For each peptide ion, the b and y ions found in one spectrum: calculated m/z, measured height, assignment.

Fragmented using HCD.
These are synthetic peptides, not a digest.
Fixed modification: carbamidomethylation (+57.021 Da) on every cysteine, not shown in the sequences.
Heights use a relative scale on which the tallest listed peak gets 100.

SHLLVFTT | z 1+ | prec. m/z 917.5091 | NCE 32
225.0982 52 b_2
338.1823 100 b_3
451.2664 53 b_4
550.3348 23 b_5
697.4032 5 b_6
798.4509 1 b_7

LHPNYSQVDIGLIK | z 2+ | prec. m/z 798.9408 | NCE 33
147.1128 13 y_1
251.1503 100 b_2
260.1969 9 y_2
348.2030 2 b_3
373.2809 2 y_3
430.3024 11 y_4
527.7513 1 b_9++
543.3865 14 y_5
625.3093 2 b_5
658.4134 10 y_6
673.8694 10 y_12++
742.3988 4 y_13++
757.4818 7 y_7
840.3999 2 b_7
885.5404 4 y_8
939.4683 2 b_8
972.5724 10 y_9
1054.4952 4 b_9
1135.6357 7 y_10
1167.5793 1 b_10
1224.6007 6 b_11
1249.6787 5 y_11
1337.6848 2 b_12
1346.7314 42 y_12

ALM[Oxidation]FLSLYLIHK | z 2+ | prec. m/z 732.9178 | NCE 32
147.1128 11 y_1
185.1284 23 b_2
284.1717 65 y_2
332.1638 58 b_3
397.2558 20 y_3
479.2323 26 b_4
510.3398 15 y_4
592.3163 4 b_5
640.8572 19 y_10++
673.4032 29 y_5
786.4872 25 y_6
873.5193 100 y_7
986.6033 56 y_8
1133.6718 73 y_9
1280.7072 10 y_10

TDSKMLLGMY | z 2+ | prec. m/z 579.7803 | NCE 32
182.0812 100 y_1
217.0819 16 b_2
304.1139 2 b_3
313.1216 14 y_2
370.1431 3 y_3
432.2089 5 b_4
483.2272 3 y_4
563.2494 10 b_5
676.3334 14 b_6
789.4175 9 b_7
846.4390 38 b_8
855.4467 4 y_7
942.4787 12 y_8
977.4794 13 b_9
1057.5056 2 y_9